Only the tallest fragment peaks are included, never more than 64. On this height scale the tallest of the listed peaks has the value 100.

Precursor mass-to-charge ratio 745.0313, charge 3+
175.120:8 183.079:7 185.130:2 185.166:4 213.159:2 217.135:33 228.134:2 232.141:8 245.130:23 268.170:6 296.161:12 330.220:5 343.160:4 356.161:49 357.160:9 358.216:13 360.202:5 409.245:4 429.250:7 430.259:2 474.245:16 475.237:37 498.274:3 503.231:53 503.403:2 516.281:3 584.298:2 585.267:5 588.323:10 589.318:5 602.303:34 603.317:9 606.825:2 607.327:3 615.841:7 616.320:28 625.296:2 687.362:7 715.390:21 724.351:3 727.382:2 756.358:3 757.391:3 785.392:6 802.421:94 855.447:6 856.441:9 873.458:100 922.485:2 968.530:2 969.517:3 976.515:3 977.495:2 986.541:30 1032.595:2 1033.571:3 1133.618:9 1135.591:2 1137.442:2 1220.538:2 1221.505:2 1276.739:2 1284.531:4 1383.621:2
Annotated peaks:
175.120,y1
183.079,b2
268.170,a3
296.161,b3
409.245,b4
1137.442,y9
1220.538,y10-CH4SO
1284.531,y10
1383.621,y11
Proposed peptides:
1) [Formyl]-GPLLVQDVVFTDEM[Oxidation]AHFDR [less likely]

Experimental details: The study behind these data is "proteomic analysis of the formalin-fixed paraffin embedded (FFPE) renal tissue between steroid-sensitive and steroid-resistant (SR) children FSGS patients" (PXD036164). The sample was sourced from Homo sapiens. Conditions of this sample: material: kidney biopsy, formalin-fixed paraffin-embedded; clinical group: focal segmental glomerulosclerosis (children). enzyme=trypsin. Instrument: Q Exactive HF (fragmentation by HCD).